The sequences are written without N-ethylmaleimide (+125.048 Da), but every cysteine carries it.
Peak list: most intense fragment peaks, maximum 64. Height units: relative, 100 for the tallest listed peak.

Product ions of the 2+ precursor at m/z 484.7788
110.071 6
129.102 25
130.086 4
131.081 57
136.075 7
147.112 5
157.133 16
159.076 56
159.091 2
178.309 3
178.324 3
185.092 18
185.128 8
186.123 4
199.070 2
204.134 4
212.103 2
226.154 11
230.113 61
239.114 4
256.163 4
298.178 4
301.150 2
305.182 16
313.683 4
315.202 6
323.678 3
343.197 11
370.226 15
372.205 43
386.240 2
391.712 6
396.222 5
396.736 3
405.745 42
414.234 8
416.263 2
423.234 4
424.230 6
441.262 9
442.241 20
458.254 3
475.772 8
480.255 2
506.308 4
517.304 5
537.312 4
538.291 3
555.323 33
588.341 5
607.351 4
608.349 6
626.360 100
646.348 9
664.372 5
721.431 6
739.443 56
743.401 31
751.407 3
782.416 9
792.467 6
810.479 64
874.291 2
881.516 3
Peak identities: 110.071 [H immonium], 129.102 [y1-H2O], 130.086 [y1-NH3], 131.081 [a2], 147.112 [y1], 157.133 [int(AL-CO)], 159.076 [b2], 185.128 [int(AL)], 212.103 [b3-H2O], 230.113 [b3], 256.163 [int(AAL)], 313.683 [y5^2], 315.202 [a4], 343.197 [b4], 370.226 [y6^2], 396.736 [y7-H2O^2], 405.745 [y7^2], 441.262 [y8^2], 475.772 [precursor-H2O^2], 480.255 [b5], 608.349 [b6], 626.360 [y5], 721.431 [y6-H2O], 739.443 [y6], 792.467 [y7-H2O], 810.479 [y7], 881.516 [y8]
Peptide candidates:
#1 SAALHKVDK (prob. 45%)
#2 SAAHLKVDK (prob. 30%)
#3 another sequence or form (prob. 25%)
Two adjacent residues could be the other way round.
Precursor neutral mass: 967.543 Da
Likely interfering peptide: ESYATAVAR, charge 2, m/z 484.24; its peaks: 416.263 [y4], 517.304 [y5], 588.341 [y6], 751.407 [y7]

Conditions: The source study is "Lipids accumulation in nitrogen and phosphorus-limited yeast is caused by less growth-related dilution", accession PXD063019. Organisms in this study: Yarrowia lipolytica and Rhodotorula toruloides. Sample conditions: strain: IFO0880; material: cells; method: label-free data-dependent acquisition, Orbitrap Fusion Lumos. Proteins were digested with trypsin. The fragments were produced by HCD.